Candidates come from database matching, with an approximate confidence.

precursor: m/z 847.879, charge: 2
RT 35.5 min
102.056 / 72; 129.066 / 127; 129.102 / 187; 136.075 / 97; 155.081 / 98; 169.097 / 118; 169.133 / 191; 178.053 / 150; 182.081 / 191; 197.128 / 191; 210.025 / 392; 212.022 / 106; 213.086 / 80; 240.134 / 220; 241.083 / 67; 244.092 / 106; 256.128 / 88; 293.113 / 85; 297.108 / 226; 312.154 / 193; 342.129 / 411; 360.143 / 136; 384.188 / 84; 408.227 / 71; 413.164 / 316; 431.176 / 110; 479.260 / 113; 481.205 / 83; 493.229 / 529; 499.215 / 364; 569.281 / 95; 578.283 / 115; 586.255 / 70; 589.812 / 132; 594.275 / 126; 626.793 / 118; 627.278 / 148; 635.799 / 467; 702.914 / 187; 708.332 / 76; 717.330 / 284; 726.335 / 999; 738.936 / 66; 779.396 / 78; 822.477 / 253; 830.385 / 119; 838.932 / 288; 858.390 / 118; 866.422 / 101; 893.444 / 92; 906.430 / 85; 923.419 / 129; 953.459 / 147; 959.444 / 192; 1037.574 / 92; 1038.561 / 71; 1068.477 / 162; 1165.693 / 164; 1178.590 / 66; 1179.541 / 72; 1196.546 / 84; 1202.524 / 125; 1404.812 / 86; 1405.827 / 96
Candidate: GADPGTQDSSGKTPVDY
Confidence in the match: secure, 99%
Monoisotopic mass: 1693.7431 Da
Matched intensity: 41%
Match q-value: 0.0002
Precursor neutral mass: 1693.743 Da
Residues the ladder does not order: G1-A2, P4-T6, G11-K12, P14-V15
Assignments: 182.08 y1, 297.11 y2, 493.23 y4, 594.28 y5, 779.40 y7, 866.42 y8, 953.46 y9, 1068.48 y10, 1196.55 y11, 726.34 y14 2+, 129.07 b2, 244.09 b3, 499.22 b6, 627.28 b7, 1202.52 b13, 717.33 y14-H2O 2+, 481.21 b6-H2O, 256.13 internal PGT, 312.15 internal PVD, 384.19 internal PGTQ, 136.08 Y immonium

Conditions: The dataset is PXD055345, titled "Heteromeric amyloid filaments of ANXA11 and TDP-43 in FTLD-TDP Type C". Organism of origin: Homo sapiens. Sample details: material: prefrontal cortex, sarkosyl-insoluble filament extract; clinical group: FTLD-TDP type C; extract: sarkosyl-insoluble, chymotrypsin digest; fraction: 1. Protease: chymotrypsin. Which instrument and fragmentation? Q Exactive Plus and HCD.